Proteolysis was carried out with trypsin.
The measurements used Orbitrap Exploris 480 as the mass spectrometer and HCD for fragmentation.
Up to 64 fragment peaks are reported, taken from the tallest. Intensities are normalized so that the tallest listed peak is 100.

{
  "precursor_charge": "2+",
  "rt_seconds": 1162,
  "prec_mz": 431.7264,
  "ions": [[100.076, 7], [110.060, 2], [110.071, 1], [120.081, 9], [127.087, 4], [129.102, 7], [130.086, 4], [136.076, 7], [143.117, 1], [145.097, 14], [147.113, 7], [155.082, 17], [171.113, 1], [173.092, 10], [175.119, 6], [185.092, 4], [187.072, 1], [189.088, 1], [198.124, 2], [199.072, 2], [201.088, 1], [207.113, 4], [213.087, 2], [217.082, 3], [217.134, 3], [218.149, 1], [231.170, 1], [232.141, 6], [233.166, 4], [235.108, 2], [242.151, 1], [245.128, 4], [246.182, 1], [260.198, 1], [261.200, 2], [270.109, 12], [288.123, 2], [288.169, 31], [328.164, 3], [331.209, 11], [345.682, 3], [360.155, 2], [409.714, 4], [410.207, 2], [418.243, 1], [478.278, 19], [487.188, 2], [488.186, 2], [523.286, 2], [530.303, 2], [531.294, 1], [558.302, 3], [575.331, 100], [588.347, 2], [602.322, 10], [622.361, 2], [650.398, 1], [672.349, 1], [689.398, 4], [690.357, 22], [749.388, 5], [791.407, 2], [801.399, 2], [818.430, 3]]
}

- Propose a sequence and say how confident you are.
  ATDPFVGR (almost certain)

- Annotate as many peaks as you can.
  imm F at 120.081 | a2 at 145.097 | b2-H2O at 155.082 | b2 at 173.092 | y1 at 175.119 | internal DP-CO at 185.092 | internal TD-CO at 189.088 | internal TD-H2O at 199.072 | internal DP at 213.087 | internal TD at 217.082 | internal PF-CO at 217.134 | y2 at 232.141 | internal PF at 245.128 | b3-H2O at 270.109 | y5^2 at 288.169 | y3 at 331.209 | y6^2 at 345.682 | internal DPF at 360.155 | y4 at 478.278 | y5-NH3 at 558.302 | y5 at 575.331 | y6-H2O at 672.349 | y6 at 690.357 | y7 at 791.407

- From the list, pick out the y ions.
  y1, y2, y3, y4, y5, y6 and y7.

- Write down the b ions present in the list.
  b2.

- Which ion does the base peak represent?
  It is y5 at m/z 575.331: the last 5 residues (PFVGR), charge 1+.

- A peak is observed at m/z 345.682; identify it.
  m/z 345.682 = y6^2; the last 6 residues (DPFVGR), charge 2+.